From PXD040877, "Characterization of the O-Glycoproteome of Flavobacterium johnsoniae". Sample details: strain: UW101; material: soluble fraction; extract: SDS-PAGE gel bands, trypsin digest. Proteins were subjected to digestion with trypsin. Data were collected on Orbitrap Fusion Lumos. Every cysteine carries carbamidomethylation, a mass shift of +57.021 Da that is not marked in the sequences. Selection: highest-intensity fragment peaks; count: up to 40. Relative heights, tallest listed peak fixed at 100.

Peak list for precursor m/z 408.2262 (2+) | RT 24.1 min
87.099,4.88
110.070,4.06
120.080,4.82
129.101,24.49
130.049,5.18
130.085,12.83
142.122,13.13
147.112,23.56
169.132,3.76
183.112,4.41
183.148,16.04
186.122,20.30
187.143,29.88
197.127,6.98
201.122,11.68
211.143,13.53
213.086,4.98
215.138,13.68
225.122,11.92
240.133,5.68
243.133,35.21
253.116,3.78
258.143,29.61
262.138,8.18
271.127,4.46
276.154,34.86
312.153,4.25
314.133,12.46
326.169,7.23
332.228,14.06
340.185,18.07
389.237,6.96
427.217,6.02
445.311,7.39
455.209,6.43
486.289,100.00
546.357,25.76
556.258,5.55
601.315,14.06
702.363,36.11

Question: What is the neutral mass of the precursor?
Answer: 814.438 Da, the result of (m/z minus 1.00728) times 2.

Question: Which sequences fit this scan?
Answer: ITDPIEK
ID confidence: 0.99
Alternatives: nothing close

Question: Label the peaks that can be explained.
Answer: 129.101 is y1-H2O+, 130.085 is y1-NH3+, 147.112 is y1+, 183.148 is internal PI-CO, 187.143 is a2+, 197.127 is b2-H2O+, 211.143 is internal PI, 213.086 is internal DP, 215.138 is b2+, 225.122 is internal IE-H2O, 243.133 is internal IE, 258.143 is y2-H2O+, 276.154 is y2+, 312.153 is b3-H2O+, 314.133 is internal TDP, 326.169 is internal DPI, 340.185 is internal PIE, 389.237 is y3+, 427.217 is b4+, 455.209 is internal DPIE, 486.289 is y4+, 601.315 is y5+, 702.363 is y6+